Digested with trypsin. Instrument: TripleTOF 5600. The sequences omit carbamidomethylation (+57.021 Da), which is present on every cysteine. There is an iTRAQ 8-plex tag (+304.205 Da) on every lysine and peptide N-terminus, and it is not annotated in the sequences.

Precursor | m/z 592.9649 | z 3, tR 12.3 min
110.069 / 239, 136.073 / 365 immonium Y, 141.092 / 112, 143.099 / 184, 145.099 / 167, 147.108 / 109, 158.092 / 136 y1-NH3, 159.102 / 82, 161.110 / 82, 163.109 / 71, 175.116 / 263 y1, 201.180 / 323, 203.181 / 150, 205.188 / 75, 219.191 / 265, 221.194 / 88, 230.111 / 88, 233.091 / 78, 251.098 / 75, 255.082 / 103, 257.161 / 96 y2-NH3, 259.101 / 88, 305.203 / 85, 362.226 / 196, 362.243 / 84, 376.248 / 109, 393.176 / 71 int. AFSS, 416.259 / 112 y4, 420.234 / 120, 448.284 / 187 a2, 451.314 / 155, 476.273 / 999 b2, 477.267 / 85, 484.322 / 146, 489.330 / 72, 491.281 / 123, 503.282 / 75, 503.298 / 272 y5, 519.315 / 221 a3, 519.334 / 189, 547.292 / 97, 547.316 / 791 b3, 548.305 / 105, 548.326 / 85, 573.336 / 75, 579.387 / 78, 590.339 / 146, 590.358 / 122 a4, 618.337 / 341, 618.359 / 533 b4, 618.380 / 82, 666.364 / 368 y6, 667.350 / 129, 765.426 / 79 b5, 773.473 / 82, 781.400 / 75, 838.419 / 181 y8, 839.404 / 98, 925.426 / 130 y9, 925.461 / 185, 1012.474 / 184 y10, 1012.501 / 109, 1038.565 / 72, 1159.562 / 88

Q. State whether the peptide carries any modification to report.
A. No modifications to list.

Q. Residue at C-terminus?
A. Arginine, R.

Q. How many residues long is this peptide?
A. The peptide has 15 residues.

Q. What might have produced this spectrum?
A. GNAAFSSGDYSAAVR
Match probability: 99%

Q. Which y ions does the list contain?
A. y1, y4, y5, y6, y8, y9 and y10.

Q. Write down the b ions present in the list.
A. b2, b3, b4 and b5.

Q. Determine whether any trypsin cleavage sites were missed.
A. Zero.